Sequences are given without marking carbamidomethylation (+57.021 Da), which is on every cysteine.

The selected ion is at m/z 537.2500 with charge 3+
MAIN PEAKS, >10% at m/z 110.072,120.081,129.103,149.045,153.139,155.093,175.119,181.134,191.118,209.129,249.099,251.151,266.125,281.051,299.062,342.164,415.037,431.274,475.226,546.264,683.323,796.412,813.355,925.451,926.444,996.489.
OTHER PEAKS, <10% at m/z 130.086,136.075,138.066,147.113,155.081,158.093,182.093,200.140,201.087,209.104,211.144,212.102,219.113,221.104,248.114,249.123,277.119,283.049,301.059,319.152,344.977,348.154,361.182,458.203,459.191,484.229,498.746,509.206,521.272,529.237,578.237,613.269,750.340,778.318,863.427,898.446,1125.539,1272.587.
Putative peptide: HQAFEAELHANADR selected as M+1
Match confidence: 90%
Modifications: none
Molecular formula: C68H101N23O23
From protein: Spectrin alpha chain, non-erythrocytic 1 (SPTAN1, Q13813)
Order taken from the database: H1-Q2, A12-D13
Fragment matches: 110.072: immonium H, 120.081: immonium F, 158.093: y1-NH3, 175.119: y1, 191.118: AF-CO internal, 201.087: EA internal, 209.104: HA internal, 219.113: AF internal, 248.114: b2-H2O, 249.099: b2-NH3, 249.123: FE-CO internal, 251.151: LH internal, 266.125: b2, 277.119: FE internal, 319.152: b3-H2O, 342.164: y6²⁺, 348.154: AFE internal, 361.182: y3, 458.203: y4-NH3, 475.226: y4, 484.229: b4, 498.746: y9²⁺, 529.237: y5-NH3, 546.264: y5, 613.269: b5, 683.323: y6, 796.412: y7, 813.355: b7, 898.446: a8, 925.451: y8, 926.444: b8, 996.489: y9, 1125.539: y10, 1272.587: y11

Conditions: The analysed material came from Homo sapiens. Digestion was done with trypsin. Fragmentation method: HCD.